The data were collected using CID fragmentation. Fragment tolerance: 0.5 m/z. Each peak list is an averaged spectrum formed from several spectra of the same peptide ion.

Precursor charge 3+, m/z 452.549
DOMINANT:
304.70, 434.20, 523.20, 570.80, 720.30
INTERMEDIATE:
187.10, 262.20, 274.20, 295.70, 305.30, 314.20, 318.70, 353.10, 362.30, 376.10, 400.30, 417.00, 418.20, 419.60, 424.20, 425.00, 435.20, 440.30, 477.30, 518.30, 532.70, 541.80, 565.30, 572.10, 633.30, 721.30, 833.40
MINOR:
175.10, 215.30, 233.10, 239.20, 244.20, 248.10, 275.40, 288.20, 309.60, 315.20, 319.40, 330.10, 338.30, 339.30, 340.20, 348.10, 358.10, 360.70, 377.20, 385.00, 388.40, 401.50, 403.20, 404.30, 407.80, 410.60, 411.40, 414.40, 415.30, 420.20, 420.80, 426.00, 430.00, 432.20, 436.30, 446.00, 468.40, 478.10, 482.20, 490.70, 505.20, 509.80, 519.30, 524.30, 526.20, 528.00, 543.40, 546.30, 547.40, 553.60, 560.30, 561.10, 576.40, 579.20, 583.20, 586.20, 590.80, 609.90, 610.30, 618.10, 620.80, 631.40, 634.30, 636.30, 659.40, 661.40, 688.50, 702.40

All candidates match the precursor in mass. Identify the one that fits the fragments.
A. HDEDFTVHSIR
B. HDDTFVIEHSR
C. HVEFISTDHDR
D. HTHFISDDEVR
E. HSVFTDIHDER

HTHFISDDEVR, choice D.

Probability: 99%
Annotated peaks:
* 175.10 = y1+
* 239.20 = b2+
* 262.20 = b4++
* 274.20 = y2+
* 318.70 = b5++ or b8+++
* 362.30 = b6++
* 376.10 = b3+
* 377.20 = b3+ M+1
* 403.20 = y3+
* 419.60 = b7++
* 477.30 = b8++
* 518.30 = y4+
* 519.30 = y4+ M+1
* 523.20 = b4+
* 524.30 = b4+ M+1
* 532.70 = b9-H2O++
* 541.80 = b9++
* 633.30 = y5+
* 634.30 = y5+ M+1
* 636.30 = b5+
* 720.30 = y6+
* 721.30 = y6+ M+1
* 833.40 = y7+